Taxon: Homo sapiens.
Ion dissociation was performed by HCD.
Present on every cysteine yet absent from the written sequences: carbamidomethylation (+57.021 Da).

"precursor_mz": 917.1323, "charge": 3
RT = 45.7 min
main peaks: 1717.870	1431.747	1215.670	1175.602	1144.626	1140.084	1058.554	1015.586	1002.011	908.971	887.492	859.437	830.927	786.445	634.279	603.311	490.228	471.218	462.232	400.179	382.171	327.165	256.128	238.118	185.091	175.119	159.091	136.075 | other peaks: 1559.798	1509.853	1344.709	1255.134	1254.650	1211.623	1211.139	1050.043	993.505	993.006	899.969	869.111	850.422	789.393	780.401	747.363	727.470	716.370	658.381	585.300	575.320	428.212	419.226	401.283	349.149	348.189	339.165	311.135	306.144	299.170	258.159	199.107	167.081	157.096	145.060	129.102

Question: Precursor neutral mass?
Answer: 2748.375 Da, the result of (m/z minus 1.00728) times 3.

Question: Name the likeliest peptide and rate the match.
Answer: [Carbamyl]-TPSAAYLWVGTGASEAEKTGAQELLR
Posterior probability: 99%

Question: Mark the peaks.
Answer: 175.119: y1; 401.283: y3; 658.381: y5; 786.445: y7; 887.492: y8; 1015.586: y9; 1144.626: y10; 1215.670: y11; 1344.709: y12; 1431.747: y13; 716.370: y13²⁺; 1559.798: y15; 780.401: y15²⁺; 830.927: y16²⁺; 1717.870: y17; 859.437: y17²⁺; 908.971: y18²⁺; 1002.011: y19²⁺; 1058.554: y20²⁺; 1140.084: y21²⁺; 1175.602: y22²⁺; 869.111: y25³⁺; 145.060: b1; 400.179: b4; 471.218: b5; 634.279: b6; 747.363: b7; 899.969: y18-H2O²⁺; 993.006: y19-H2O²⁺; 993.505: y19-NH3²⁺; 1050.043: y20-NH3²⁺; 311.135: b3-H2O; 382.171: b4-H2O; 129.102: int(VG-CO); 157.096: int(VG); 167.081: int(PS-H2O); 185.091: int(PS); 238.118: int(PSA-H2O); 256.128: int(PSA); 306.144: int(AAY); 327.165: int(PSAA); 348.189: int(AYL); 419.226: int(AAYL); 490.228: int(PSAAY); 603.311: int(PSAAYL); 136.075: Y immonium; 159.091: W immonium